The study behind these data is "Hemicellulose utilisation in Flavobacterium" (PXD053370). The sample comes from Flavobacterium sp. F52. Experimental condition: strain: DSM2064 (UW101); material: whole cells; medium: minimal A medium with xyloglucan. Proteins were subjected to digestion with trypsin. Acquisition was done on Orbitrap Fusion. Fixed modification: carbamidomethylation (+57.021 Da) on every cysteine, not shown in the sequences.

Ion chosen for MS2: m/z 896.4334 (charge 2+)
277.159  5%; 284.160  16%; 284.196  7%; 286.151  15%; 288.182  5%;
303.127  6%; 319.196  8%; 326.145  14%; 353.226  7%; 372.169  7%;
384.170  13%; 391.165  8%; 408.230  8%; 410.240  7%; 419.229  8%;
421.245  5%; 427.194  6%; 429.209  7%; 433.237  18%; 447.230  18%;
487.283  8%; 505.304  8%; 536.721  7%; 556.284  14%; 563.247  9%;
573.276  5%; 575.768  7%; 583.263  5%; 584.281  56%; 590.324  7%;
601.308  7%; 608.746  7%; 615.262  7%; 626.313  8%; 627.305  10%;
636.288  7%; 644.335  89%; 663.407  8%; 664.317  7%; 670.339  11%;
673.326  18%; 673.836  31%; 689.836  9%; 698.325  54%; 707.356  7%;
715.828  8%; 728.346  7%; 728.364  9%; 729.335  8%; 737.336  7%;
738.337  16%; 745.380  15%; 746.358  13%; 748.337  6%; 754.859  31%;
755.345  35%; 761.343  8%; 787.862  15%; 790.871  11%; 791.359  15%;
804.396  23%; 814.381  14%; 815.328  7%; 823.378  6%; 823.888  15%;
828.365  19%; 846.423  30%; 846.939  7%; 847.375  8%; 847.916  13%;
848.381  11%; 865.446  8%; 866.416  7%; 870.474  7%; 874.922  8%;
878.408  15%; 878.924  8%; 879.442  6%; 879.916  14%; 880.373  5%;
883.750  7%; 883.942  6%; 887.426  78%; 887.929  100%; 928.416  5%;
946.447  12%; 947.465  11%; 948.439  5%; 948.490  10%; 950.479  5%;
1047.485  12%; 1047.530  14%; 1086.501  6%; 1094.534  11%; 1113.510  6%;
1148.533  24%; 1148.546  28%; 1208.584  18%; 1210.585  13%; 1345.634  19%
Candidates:
- PSVYHNFTTTPNNTAK	99%
Mods: none; Elemental formula: C79H118N22O26; Calculated monoisotopic mass: 1790.8588 Da; Precursor mass error: -3.6 ppm
Peak identities: b3 = 284.160, y3 = 319.196, internal PNN = 326.145, a4 = 419.229, internal TPNN = 427.194, b4-H2O = 429.209, y4 = 433.237, b4 = 447.230, a5 = 556.284, b5 = 584.281, y6-NH3 = 627.305, y6 = 644.335, y12-H2O++ = 664.317, y12++ = 673.326, b6 = 698.325, y7-NH3 = 728.364, b13++ = 737.336, y7 = 745.380, y13++ = 754.859, b14++ = 787.862, y14++ = 804.396, b15-H2O++ = 814.381, b15++ = 823.378, b7-NH3 = 828.365, y8 = 846.423, y15++ = 847.916, precursor-H2O++ = 887.426, precursor-NH3++ = 887.929, b8-H2O = 928.416, b8 = 946.447, y9 = 947.465, b9 = 1047.485, y10 = 1094.534, b10 = 1148.533, y11 = 1208.584, y12 = 1345.634